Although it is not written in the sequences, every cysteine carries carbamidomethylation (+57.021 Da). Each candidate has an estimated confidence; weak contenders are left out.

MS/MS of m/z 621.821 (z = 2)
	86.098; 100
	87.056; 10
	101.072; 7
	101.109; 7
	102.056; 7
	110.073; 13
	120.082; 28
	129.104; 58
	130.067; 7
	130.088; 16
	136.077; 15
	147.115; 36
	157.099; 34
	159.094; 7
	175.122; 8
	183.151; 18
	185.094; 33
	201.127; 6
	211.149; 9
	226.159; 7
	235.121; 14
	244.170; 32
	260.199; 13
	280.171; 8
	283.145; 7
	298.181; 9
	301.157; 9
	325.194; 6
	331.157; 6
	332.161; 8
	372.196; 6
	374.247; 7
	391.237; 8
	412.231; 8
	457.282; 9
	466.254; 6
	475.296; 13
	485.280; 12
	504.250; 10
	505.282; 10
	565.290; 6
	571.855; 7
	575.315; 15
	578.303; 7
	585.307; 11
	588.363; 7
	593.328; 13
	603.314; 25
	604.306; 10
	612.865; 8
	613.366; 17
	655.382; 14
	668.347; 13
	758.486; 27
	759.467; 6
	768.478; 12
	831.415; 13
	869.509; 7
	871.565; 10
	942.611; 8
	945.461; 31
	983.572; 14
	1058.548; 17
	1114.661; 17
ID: SPLNYYNFPK (confidence 99%)
Elemental formula: C60H83N13O16
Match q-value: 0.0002
Protein: Methionine aminopeptidase 1 (METAP1, P53582)
Position in protein: 182-191
Protein's organism: Homo sapiens
Fragment ions: 86.098 = imm L/I, 129.104 = y1-H2O, 147.115 = y1, 157.099 = a2, 185.094 = b2, 244.170 = y2, 945.461 = y7, 120.082 = imm F, 183.151 = PL-CO internal, 1058.548 = y8, 130.088 = y1-NH3, 136.077 = imm Y, 668.347 = y5, 831.415 = y6, 87.056 = imm N, 505.282 = y4, 298.181 = b3, 211.149 = PL internal, 391.237 = y3, 280.171 = b3-H2O, 412.231 = b4, 578.303 = y9^2+, 226.159 = y2-H2O, 101.109 = imm K, 325.194 = PLN internal

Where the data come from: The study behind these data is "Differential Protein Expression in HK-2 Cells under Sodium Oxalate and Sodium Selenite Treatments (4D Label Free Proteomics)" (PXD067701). Sample organism: Homo sapiens. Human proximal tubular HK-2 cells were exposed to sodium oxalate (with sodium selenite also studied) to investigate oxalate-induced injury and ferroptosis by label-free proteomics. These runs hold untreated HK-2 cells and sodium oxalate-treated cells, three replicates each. Recorded for this sample: strain: HK-2; material: cells; treatment: sodium oxalate. The peptides come from proteins digested with trypsin. Precursors were fragmented using HCD; instrument: Q Exactive.